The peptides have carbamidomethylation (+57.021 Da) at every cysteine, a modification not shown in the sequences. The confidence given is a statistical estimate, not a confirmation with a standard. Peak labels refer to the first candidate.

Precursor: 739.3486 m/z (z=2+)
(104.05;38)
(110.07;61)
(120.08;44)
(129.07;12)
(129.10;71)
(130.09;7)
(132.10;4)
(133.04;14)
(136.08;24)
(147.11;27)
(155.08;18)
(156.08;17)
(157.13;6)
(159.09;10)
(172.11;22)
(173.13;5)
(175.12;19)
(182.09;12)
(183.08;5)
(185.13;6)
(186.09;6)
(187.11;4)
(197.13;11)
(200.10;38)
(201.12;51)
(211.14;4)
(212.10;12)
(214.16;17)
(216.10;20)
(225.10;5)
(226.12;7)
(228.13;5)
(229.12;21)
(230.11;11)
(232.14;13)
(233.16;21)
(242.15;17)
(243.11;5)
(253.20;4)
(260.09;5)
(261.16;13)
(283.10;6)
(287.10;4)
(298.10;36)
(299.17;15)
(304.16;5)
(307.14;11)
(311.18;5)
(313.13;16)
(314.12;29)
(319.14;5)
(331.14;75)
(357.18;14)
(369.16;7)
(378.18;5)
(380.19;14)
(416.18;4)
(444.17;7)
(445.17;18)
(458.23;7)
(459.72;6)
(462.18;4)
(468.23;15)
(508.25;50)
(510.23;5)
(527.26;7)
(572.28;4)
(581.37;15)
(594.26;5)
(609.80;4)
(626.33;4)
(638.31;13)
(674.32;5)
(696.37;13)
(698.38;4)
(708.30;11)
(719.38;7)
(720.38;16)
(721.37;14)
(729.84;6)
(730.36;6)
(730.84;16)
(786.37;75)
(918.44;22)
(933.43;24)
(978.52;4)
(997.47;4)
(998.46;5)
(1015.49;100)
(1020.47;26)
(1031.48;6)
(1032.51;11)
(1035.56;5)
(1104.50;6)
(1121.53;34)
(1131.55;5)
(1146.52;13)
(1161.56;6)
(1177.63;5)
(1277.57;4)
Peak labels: 175.12: y(1) +R; 304.16: y(2) +E; 786.37: y(6); 933.43: y(7) +F; 1020.47: y(8) +S; 1121.53: y(9) +T; 229.12: b(2) +DL; 357.18: b(3) +Q; 458.23: b(4) +T; 416.18: y(3)-NH3; 1104.50: y(9)-NH3; 527.26: b(5)-H2O; 674.32: b(6)-H2O; 201.12: a(2); 730.84: p-NH3^2; 120.08: immonium F
Candidates, best first:
#1 DLQTSFPQQEER (secure, 99%)
PTMs: none | Formula: C62H96N18O24 | Theoretical neutral mass: 1476.6845 Da | Error: -1.2 ppm | Neutral mass: 1476.683 Da | Order taken from the database: D1-L2, P7-E10

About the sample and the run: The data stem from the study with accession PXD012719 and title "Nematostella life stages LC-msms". In terms of species, the sample is from Nematostella vectensis. Cleavage enzyme: trypsin. Note that the data were acquired on Q Exactive with HCD fragmentation.